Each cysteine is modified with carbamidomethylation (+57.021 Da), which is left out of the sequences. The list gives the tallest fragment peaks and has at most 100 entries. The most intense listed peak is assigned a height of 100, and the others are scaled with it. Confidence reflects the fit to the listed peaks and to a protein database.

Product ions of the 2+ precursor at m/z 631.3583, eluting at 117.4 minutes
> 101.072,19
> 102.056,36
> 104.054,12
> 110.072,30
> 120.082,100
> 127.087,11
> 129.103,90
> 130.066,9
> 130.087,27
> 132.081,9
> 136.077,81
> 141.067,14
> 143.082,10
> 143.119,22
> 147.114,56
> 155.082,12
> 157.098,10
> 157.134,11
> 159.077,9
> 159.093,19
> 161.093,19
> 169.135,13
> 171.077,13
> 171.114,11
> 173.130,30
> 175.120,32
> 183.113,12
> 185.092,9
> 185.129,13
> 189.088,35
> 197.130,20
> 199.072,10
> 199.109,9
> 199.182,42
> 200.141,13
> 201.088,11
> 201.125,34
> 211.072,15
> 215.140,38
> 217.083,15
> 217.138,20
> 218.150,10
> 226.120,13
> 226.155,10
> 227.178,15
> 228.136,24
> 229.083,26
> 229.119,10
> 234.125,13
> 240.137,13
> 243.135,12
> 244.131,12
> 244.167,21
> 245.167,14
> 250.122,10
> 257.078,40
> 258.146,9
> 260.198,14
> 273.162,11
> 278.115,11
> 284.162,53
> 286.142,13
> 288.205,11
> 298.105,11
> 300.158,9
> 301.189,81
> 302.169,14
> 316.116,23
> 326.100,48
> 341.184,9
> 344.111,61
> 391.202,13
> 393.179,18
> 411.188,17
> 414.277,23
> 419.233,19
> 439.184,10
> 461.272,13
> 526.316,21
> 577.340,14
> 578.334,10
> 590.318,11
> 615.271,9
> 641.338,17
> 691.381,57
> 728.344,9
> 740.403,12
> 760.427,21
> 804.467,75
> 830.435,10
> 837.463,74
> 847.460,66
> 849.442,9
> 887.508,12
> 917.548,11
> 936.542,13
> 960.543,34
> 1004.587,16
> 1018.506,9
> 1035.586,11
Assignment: TSILSGLENSLK 0.99
PTMs: none; Molecular formula: C54H96N14O20; Monoisotopic mass: 1260.6925 Da; Share of listed intensity explained: 23%; Bonds covered: 8 of 11; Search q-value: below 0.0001; Species: Candida albicans
Explained peaks:
ion	m/z
E immonium	102.056
y1-H2O	129.103
y1-NH3	130.087
y1	147.114
a2	161.093
b2-H2O	171.077
b2	189.088
y2	260.198
b3-H2O	284.162
b3	302.169
y4	461.272
y5	590.318
y7	760.427
y8-NH3	830.435
y8	847.460
y9	960.543

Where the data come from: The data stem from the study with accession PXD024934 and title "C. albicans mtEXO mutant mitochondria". Taxonomy: Candida albicans. Conditions of this sample: material: isolated mitochondria; extract: FASP trypsin digest. Enzyme: trypsin. Spectra were recorded on LTQ Orbitrap Elite using HCD fragmentation.